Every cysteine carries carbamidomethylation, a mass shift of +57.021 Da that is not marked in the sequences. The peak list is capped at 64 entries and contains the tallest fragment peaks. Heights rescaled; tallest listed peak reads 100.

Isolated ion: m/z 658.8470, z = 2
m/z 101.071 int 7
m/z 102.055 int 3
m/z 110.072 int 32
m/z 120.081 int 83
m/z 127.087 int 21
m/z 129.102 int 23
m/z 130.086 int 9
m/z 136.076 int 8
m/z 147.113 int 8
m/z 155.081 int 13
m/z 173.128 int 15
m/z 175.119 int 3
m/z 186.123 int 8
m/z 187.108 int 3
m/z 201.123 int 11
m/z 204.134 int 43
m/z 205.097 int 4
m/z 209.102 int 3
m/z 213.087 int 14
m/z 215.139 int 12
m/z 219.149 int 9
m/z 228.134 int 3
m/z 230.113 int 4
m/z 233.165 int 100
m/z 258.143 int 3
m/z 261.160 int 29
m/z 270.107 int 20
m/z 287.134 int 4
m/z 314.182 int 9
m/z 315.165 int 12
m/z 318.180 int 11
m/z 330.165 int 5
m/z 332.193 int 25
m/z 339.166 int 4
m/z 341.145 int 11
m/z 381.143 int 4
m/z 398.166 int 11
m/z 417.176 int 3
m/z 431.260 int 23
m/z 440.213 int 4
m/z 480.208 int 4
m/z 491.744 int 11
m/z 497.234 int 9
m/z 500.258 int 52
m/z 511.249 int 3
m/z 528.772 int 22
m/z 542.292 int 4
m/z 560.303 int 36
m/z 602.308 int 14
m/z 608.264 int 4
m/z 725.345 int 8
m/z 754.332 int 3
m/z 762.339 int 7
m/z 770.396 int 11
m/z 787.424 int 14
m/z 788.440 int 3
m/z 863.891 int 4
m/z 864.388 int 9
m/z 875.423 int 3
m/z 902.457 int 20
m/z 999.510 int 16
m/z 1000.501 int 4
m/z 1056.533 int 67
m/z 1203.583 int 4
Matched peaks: y1 at 147.113; y2 at 204.134; y3 at 332.193; y4 at 431.260; y5 at 560.303; y7 at 787.424; y8 at 902.457; y9 at 999.510; y9++ at 500.258; y10 at 1056.533; y10++ at 528.772; y11++ at 602.308; b2 at 261.160; b3 at 318.180; y1-H2O at 129.102; y1-NH3 at 130.086; y2-H2O at 186.123; y2-NH3 at 187.108; y3-H2O at 314.182; y3-NH3 at 315.165; y5-H2O at 542.292; y7-NH3 at 770.396; y9-NH3++ at 491.744; a2 at 233.165; int(GP-CO) at 127.087; int(GP) at 155.081; int(FG) at 205.097; int(PD) at 213.087; int(QV) at 228.134; int(GPD) at 270.107; int(PDQ) at 341.145; int(GPDQ) at 398.166; int(FGPD) at 417.176; int(PDQV) at 440.213; imm Q at 101.071; imm E at 102.055; imm F at 120.081
Putative peptide: IFGPDQVEVQGK, 99%
Modified residues: none | Chemical formula: C59H93N15O19 | Monoisotopic mass: 1315.6772 Da | Share of listed intensity explained: 81% | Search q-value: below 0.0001 | Protein match: LexA repressor (lexA, Q9A724) | Protein positions: 214-225 | Taxon: Caulobacter vibrioides | Observed mass: 1315.679 Da

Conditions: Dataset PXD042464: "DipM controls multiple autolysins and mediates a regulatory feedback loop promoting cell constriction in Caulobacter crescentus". The sample was sourced from Caulobacter vibrioides. Conditions of this sample: strain: NA1000 derivative; material: cells; extract: anti-FLAG co-immunoprecipitation after formaldehyde crosslinking. The proteins underwent trypsin digestion. Setup: Q Exactive Plus, HCD.